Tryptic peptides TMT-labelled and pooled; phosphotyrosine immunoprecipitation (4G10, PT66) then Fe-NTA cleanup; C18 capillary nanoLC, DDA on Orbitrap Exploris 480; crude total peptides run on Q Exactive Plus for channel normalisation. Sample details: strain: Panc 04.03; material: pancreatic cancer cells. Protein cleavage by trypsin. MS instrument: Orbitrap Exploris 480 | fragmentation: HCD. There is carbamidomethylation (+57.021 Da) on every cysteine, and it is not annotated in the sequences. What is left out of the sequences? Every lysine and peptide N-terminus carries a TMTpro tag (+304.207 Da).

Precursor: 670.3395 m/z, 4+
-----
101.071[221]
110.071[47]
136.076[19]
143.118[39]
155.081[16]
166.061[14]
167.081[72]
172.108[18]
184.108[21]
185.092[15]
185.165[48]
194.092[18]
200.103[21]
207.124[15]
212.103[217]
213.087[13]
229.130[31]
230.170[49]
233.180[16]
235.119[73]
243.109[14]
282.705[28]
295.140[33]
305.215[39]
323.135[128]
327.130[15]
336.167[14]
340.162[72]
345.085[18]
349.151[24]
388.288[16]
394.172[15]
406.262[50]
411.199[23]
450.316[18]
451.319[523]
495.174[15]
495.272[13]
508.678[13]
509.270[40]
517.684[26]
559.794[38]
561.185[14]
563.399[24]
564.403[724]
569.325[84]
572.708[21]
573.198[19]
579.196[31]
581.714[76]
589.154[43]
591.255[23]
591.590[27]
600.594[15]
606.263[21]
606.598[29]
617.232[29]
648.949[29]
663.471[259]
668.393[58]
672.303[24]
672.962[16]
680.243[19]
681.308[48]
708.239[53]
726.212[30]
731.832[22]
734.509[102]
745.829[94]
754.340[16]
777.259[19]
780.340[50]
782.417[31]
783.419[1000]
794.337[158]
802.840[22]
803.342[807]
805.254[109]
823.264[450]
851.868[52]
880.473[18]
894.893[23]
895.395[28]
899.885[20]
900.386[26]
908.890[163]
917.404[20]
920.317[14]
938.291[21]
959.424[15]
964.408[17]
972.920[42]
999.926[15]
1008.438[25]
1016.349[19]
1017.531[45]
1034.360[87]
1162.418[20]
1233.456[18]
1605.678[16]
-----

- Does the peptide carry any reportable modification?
  Affirmative: phosphorylation on Y8.

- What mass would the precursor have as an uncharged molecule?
  Neutral mass = 4 × (m/z − 1.00728) = 2677.329 Da.

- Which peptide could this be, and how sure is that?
  TYVDPHTY[Phospho]EDPNQAVLK
P(correct): 99%

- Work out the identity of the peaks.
  imm Q 101.071 | imm H 110.071 | imm Y 136.076 | int(QA-CO) 172.108 | int(PN-CO) 184.108 | int(DP-CO) 185.092 | int(QA) 200.103 | int(PH-CO) 207.124 | int(PN) 212.103 | int(DP) 213.087 | int(PH) 235.119 | int(NQ) 243.109 | y2 2+ 282.705 | whole tag 305.215 | int(DPN) 327.130 | int(PHT) 336.167 | int(PNQ) 340.162 | int(TY[Phospho]) 345.085 | b1 406.262 | int(PNQA) 411.199 | y1 451.319 | b6 2+ 509.270 | b7 2+ 559.794 | y2 564.403 | b2 569.325 | int(PHTY[Phospho]) 579.196 | int(TY[Phospho]ED) 589.154 | y3 663.471 | b3 668.393 | b8-H2O 2+ 672.303 | b8 2+ 681.308 | int(PHTY[Phospho]E) 708.239 | y4 734.509 | b9 2+ 745.829 | b4 783.419 | b10-H2O 2+ 794.337 | b10 2+ 803.342 | int(PHTY[Phospho]ED) 823.264 | b11 2+ 851.868 | b5 880.473 | b12-H2O 2+ 899.885 | b12-H2O 2+ M+1 900.386 | b12 2+ 908.890 | b13-NH3 2+ 964.408 | b13 2+ 972.920 | b14-NH3 2+ 999.926 | b14 2+ 1008.438 | b6 1017.531 | b10 1605.678

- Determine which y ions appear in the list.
  y1, y2, y3 and y4.

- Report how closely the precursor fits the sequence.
  Theoretical m/z = 670.3394, thus error = +0.1 ppm.